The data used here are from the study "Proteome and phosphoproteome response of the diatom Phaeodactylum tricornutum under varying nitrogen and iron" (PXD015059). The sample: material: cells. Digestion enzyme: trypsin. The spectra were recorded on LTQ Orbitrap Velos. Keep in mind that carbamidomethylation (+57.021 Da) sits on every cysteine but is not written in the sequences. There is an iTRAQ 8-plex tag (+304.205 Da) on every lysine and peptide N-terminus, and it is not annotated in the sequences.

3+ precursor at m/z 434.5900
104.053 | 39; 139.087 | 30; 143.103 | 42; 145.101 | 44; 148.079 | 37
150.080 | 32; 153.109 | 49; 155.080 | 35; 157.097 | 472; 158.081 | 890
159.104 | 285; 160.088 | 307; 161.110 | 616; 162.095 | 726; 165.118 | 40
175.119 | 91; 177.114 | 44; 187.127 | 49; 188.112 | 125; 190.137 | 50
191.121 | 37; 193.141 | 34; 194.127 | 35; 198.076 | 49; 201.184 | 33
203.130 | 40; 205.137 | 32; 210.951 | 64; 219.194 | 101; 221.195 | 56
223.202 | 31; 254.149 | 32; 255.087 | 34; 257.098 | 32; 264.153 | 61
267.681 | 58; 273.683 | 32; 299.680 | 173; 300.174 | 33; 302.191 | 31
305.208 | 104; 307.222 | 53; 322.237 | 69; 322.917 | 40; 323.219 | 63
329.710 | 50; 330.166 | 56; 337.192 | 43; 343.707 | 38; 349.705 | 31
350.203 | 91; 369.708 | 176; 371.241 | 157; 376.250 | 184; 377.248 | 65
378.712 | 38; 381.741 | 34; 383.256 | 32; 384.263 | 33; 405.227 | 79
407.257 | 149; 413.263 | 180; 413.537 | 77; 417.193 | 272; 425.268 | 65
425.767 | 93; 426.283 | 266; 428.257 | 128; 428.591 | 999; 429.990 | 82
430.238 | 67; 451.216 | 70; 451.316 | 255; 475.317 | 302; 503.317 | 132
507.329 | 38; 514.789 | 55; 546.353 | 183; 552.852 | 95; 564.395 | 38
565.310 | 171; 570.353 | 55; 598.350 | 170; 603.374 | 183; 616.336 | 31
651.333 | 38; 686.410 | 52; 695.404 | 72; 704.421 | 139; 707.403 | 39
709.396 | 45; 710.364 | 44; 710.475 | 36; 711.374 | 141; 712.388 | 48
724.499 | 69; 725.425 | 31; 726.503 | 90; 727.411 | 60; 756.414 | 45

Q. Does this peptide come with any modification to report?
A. Yep: oxidation on M6.

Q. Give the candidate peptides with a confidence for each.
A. AVAGTM[Oxidation]K
Conf.: high
Alternatives: none

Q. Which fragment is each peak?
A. {"M immonium": 104.053, "y2-CH4SO^2+": 267.681, "y2^2+": 299.680, "y3^2+": 350.203, "y4-H2O^2+": 369.708, "b1": 376.250, "y4^2+": 378.712, "y5-H2O^2+": 405.227, "precursor-CH4SO^3+": 413.263, "precursor-H2O^3+": 428.591, "y1": 451.316, "b2": 475.317, "b3": 546.353, "y2": 598.350, "b4": 603.374, "b5-H2O": 686.410, "b5": 704.421, "y4": 756.414}

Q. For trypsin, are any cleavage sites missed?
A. No, none.

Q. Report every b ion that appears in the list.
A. b1, b2, b3, b4 and b5.